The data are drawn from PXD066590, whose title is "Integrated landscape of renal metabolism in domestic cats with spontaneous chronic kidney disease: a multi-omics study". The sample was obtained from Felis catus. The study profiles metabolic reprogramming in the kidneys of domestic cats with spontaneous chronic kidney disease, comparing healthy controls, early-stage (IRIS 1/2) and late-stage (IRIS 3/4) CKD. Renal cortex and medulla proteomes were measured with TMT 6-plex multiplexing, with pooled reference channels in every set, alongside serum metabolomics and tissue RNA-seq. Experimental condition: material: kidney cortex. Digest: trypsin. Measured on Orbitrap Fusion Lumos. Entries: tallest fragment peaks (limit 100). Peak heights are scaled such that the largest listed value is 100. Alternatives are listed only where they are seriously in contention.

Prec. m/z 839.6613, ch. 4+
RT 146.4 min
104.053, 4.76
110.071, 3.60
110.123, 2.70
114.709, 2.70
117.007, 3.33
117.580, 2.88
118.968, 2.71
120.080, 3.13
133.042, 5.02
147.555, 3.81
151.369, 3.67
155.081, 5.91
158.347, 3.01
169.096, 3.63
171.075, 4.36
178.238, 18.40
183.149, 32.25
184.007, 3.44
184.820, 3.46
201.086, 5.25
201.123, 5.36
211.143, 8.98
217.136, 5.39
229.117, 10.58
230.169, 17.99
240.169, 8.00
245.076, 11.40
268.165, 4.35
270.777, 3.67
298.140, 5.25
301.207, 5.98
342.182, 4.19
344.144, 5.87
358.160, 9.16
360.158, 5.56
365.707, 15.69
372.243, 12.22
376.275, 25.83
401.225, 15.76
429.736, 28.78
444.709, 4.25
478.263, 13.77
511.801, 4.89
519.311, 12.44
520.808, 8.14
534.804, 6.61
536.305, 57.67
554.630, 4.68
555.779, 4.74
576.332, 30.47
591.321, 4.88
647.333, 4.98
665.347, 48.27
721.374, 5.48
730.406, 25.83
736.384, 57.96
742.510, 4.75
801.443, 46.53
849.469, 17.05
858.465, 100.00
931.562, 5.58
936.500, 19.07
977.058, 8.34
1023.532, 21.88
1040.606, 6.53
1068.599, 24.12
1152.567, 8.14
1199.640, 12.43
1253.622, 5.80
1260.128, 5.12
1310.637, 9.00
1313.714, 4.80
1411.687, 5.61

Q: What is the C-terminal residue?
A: Lysine, written K.

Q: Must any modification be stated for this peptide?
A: Yes, as follows: a TMT 6/10/11-plex tag on the N-terminus, carbamidomethylation on C17, carbamidomethylation on C27 and a TMT 6/10/11-plex tag on K28.

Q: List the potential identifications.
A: [TMT6plex]-AAFGPGAGPIMLDEVEC[Carbamidomethyl]TGTESSLAEC[Carbamidomethyl]K[TMT6plex]
P(correct): 99%
Competing matches: none in contention

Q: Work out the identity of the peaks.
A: 104.05 (imm(M)), 120.08 (imm(F)), 133.04 (imm(C(cam))), 155.08 (internal GP), 183.15 (internal PI-CO), 201.09 (internal AE), 201.12 (internal SL), 211.14 (internal PI), 229.12 (internal LD), 230.17 (intact tag), 245.08 (internal DE), 268.17 (internal GPI), 301.21 (b1), 342.18 (internal PIM), 344.14 (internal DEV), 358.16 (internal LDE), 360.16 (internal MLD), 372.24 (b2), 376.28 (y1), 519.31 (b3), 536.31 (y2), 576.33 (b4), 647.33 (y3-H2O), 665.35 (y3), 730.41 (b6), 736.38 (y4), 801.44 (b7), 849.47 (y5), 858.47 (b8), 936.50 (y6), 1023.53 (y7), 1040.61 (a10), 1068.60 (b10), 1152.57 (y8), 1199.64 (b11), 1253.62 (y9), 1310.64 (y10), 1411.69 (y11)

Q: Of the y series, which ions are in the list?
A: y1, y2, y3, y4, y5, y6, y7, y8, y9, y10 and y11.

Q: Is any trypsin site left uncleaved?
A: Count: 0.